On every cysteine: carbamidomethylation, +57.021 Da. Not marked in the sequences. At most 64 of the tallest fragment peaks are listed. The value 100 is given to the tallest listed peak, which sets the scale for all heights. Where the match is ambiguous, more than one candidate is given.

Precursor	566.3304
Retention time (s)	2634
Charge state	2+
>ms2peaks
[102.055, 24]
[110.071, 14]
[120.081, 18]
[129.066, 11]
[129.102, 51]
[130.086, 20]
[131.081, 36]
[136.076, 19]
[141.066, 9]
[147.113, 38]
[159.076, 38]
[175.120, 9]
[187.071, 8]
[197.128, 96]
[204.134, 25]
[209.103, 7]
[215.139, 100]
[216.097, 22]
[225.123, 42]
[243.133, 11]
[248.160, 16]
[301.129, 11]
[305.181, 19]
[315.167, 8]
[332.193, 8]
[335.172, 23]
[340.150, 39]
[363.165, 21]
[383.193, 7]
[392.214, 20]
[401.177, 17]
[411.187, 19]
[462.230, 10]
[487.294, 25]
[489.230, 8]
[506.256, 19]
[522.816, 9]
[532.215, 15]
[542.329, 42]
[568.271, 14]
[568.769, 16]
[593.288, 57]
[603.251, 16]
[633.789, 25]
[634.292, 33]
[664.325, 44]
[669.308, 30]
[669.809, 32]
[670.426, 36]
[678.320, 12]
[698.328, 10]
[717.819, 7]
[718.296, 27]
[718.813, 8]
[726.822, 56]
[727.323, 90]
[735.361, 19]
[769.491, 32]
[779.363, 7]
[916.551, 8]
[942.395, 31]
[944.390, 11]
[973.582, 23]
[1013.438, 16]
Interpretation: SAGFVKPIQGK, 99%
Elemental formula: C52H86N14O14 | Error: +1.3 ppm | Intensity explained: 31% | Bond coverage: 9 of 10 | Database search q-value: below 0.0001 | Neutral mass: 1130.646 Da | Order taken from the database: P7-I8
Annotated peaks: 147.113: y1 | 204.134: y2 | 332.193: y3 | 542.329: y5 | 670.426: y6 | 769.491: y7 | 973.582: y9 | 487.294: y9^2+ | 522.816: y10^2+ | 159.076: b2 | 216.097: b3 | 363.165: b4 | 462.230: b5 | 129.102: y1-18 | 130.086: y1-17 | 315.167: y3-17 | 141.066: b2-18 | 131.081: a2 | 335.172: a4 | 120.081: immonium F
Probably mixed in: ELDAMREDAASNSGTK [z=3] - 243.133: b2 | 248.160: y2 | 305.181: y3 | 392.214: y4 | 506.256: y5 | 593.288: y6 | 664.325: y7 | 735.361: y8

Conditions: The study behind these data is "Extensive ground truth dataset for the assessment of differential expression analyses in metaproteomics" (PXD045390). Digestion was done with trypsin. Spectra were acquired by HCD fragmentation; the instrument was Orbitrap Exploris 480.